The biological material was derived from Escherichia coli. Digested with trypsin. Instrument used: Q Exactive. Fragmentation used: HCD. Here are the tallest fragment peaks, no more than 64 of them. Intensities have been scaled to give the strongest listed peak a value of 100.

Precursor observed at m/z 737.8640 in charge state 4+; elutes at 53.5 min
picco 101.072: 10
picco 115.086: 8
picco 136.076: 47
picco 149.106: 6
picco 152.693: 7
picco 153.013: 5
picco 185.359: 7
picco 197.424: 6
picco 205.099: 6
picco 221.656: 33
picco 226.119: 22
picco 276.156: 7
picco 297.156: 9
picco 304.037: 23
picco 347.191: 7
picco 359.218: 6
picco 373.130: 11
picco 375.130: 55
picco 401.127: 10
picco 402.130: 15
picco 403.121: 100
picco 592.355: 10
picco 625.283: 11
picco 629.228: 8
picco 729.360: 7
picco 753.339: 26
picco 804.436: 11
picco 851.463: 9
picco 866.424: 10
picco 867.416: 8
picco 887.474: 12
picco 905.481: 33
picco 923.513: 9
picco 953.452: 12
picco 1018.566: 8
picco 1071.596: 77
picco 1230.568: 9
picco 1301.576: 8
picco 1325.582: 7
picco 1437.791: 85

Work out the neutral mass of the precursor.
Computed: 2947.427 Da. Method: (m/z − 1.00728) × 4.

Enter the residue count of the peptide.
Residues: 27.

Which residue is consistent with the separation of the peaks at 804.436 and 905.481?
Here the gap is 101.045, a match for threonine (T) with its residue mass of 101.048.

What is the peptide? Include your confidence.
{"GAPRPLPDTLATMTPQAYNSIQYDAEK": 0.99}

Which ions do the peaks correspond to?
mz,ion
101.072,a2
136.076,imm Y
226.119,b3
276.156,y2
297.156,internal-PQA
347.191,y3
592.355,b6
625.283,y5
753.339,y6
804.436,b8
866.424,y7
887.474,b9-H2O
905.481,b9
953.452,y8
1018.566,b10
1071.596,b11-H2O
1230.568,y10